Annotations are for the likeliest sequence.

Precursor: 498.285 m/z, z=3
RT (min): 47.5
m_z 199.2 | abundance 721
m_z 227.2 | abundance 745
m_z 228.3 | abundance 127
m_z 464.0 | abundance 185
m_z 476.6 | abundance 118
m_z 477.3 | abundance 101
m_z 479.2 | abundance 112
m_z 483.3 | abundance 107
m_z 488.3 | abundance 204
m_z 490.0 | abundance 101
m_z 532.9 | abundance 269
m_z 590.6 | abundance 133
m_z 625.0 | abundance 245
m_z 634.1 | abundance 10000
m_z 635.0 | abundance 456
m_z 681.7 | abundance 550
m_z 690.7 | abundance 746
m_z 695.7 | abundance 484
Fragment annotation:
532.9,y10^2+
634.1,y12^2+ +SD
690.7,y13^2+ +L
625.0,y12-H2O^2+
199.2,a2
Sequence: LLSDLAHLDASLPK
Estimated confidence: firm, 99%
Other possibilities: none found
Calculated monoisotopic mass: 1491.8297 Da | Intensity explained: 78% | Bonds covered: 3 of 13 | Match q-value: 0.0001 | Protein: Dehydrogenase-like protein (Tb03.27F10.410, Q57WY0) | Precursor neutral mass: 1491.833 Da

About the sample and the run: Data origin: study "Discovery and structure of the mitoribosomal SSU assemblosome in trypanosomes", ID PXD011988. organism=Trypanosoma brucei brucei TREU927. Reduction (TCEP), alkylation (iodoacetamide), Lys-C and trypsin digestion, Sep-Pak tC18 cleanup; LC-MS/MS on LTQ Orbitrap Elite, 120,000 resolution MS1, ion trap fragmentation. Proteins were digested with trypsin. Instrument for these spectra: LTQ Orbitrap Elite. Fragment masses are of low resolution, good to about 0.5 m/z.